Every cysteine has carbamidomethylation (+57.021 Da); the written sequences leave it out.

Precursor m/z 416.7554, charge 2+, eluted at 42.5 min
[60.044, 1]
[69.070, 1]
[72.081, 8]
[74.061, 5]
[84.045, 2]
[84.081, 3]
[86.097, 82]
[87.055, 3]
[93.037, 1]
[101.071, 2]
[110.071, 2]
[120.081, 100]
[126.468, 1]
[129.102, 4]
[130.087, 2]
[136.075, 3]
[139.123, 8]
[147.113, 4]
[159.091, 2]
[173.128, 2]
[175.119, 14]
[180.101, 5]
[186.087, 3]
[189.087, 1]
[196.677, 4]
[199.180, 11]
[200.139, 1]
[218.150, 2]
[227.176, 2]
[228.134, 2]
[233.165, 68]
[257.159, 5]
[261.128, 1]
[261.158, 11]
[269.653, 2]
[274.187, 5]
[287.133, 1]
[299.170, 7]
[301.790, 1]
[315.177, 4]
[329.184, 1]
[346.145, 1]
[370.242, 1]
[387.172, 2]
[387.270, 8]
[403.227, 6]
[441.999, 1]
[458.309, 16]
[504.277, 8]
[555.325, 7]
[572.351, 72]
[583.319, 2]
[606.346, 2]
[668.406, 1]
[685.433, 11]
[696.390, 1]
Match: FLNALVR
How sure: 0.99
Mods: none | Elemental formula: C39H65N11O9 | Matched intensity: 81% | Backbone bonds with an ion: 6 of 6 | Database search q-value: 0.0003 | From protein: Sorting nexin MVP1 (SMACR_02076, A0A8S8ZVA5) | Residues: 493-499 | Species: Sordaria macrospora | Precursor neutral mass: 831.496 Da | Order taken from the database: none
Fragment assignments: 72.081 is V immonium | 86.097 is L/I immonium | 87.055 is N immonium | 120.081 is F immonium | 175.119 is y1 | 186.087 is int. NA | 200.139 is int. LN-28 | 228.134 is int. LN | 233.165 is a2 | 257.159 is y2-17 | 261.158 is b2 | 274.187 is y2 | 299.170 is int. LNA | 370.242 is y3-17 | 387.270 is y3 | 458.309 is y4 | 555.325 is y5-17 | 572.351 is y5 | 668.406 is y6-17 | 685.433 is y6

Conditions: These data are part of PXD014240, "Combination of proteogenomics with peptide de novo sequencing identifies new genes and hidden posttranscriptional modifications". Taxon: Sordaria macrospora. The sample: strain: R19027 (wild type); genotype: wild type; genome: PRJNA391581; material: mycelium; time: 7 days; medium: BMM liquid medium; method: trypsin digestion, pH 8. Proteins were proteolysed with trypsin.